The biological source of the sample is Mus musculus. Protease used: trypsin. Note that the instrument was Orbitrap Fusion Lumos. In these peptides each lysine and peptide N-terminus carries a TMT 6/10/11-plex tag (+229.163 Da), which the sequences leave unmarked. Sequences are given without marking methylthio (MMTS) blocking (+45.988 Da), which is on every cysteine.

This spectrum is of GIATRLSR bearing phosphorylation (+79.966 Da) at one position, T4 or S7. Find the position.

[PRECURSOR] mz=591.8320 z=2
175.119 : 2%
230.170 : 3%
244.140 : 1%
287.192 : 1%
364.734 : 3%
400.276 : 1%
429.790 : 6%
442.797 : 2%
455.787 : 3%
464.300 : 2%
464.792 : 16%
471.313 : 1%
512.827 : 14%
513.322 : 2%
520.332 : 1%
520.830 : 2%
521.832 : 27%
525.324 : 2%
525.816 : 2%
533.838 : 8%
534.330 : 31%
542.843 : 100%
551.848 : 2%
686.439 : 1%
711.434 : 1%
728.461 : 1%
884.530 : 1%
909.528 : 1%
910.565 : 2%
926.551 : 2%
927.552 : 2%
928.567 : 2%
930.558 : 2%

Modification site S7, peptide GIATRLS[+79.9663]R. The site that agrees with b5^2 at 364.734 and b5 at 728.461 is S7 and not T4.

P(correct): 0.99
Ion assignments:
175.119: y1 +R
287.192: b1 +G
400.276: b2 +I
471.313: b3 +A
728.461: b5 +TR
364.734: b5^2
244.140: y2-H3PO4
513.322: y4-H3PO4
711.434: b5-NH3
910.565: b7-H3PO4
455.787: b7-H3PO4^2
542.843: prec-H3PO4^2
230.170: cleaved tag